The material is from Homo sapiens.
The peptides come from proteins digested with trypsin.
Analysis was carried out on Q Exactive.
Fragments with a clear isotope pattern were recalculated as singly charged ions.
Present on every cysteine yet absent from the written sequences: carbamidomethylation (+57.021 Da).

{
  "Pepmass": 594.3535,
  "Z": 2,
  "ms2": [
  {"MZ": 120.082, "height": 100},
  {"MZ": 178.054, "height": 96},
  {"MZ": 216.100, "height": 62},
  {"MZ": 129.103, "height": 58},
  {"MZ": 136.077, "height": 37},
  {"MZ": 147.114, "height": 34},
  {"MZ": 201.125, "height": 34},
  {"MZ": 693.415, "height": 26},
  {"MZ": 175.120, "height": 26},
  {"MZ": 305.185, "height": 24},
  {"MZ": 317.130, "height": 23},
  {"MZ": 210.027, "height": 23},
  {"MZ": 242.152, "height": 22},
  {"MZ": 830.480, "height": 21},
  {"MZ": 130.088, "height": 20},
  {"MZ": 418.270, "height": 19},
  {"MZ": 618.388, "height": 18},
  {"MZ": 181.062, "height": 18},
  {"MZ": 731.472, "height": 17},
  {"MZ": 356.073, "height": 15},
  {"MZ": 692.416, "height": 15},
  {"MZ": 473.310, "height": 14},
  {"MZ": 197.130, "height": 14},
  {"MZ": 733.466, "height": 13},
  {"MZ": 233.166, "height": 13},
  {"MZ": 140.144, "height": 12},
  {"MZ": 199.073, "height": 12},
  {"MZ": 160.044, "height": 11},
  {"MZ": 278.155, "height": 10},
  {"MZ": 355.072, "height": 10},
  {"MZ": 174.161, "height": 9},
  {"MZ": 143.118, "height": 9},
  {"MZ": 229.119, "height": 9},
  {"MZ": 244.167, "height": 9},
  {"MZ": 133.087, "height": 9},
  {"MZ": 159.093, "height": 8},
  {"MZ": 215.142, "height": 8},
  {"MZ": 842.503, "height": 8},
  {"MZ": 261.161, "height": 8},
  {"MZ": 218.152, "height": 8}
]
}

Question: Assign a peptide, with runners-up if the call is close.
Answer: SQLQITVISAK [near certain, 99%]

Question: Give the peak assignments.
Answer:
129.103  y1-H2O
130.088  y1-NH3
147.114  y1
199.073  b2-NH3
201.125  y2-NH3
216.100  b2
218.152  y2
305.185  y3
418.270  y4
618.388  y6
731.472  y7
842.503  y8-NH3

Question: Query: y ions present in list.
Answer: y1, y2, y3, y4, y6 and y7.

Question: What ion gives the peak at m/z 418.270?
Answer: mz=418.270; ion=y4; description=the last 4 residues (ISAK), charge 1+

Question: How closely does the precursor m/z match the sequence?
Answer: The calculated m/z equals 594.3533; accordingly, the error equals +0.3 ppm.

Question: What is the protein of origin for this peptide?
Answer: E3 ubiquitin-protein ligase Itchy homolog (ITCH, Q96J02), residues 18 to 28.